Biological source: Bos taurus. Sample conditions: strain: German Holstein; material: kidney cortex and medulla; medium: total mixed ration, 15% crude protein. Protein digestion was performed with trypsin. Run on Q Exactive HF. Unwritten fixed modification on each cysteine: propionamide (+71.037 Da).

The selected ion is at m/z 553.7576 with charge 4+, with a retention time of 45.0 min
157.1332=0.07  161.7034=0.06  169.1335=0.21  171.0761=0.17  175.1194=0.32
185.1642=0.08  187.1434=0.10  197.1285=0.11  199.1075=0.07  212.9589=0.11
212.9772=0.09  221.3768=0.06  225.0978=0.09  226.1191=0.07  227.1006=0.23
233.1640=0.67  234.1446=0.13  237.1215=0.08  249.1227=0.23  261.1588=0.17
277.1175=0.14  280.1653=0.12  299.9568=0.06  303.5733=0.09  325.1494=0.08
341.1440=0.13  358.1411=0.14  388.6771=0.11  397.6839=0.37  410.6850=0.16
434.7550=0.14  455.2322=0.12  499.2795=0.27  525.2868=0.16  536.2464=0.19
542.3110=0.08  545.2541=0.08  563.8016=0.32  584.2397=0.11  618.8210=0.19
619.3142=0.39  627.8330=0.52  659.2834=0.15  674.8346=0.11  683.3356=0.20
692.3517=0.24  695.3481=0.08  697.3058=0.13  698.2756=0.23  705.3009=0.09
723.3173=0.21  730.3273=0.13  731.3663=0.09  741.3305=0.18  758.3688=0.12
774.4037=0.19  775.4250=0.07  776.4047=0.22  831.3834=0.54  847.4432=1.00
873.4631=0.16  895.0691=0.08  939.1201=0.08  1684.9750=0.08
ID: PEMPENMEQEEVNIPNRR
Certainty: firm
Other candidates: -
Modified residues: none; Explained intensity: 32%; Backbone bonds with an ion: 11 of 17; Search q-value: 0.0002; Observed mass: 2211.001 Da; Order taken from the database: P1-E2, P4-E5, V12-I14, P15-R17
Fragment annotation: [(627.8330, "y10²⁺"), (619.3142, "y10-NH3²⁺"), (175.1194, "y1"), (563.8016, "y9²⁺"), (499.2795, "y8²⁺"), (692.3517, "y11²⁺"), (227.1006, "b2"), (698.2756, "b6"), (683.3356, "y11-H2O²⁺"), (618.8210, "y10-H2O²⁺"), (525.2868, "y4-NH3"), (434.7550, "y7²⁺"), (358.1411, "b3"), (341.1440, "int. PEN"), (584.2397, "b5"), (542.3110, "y4"), (199.1075, "a2")]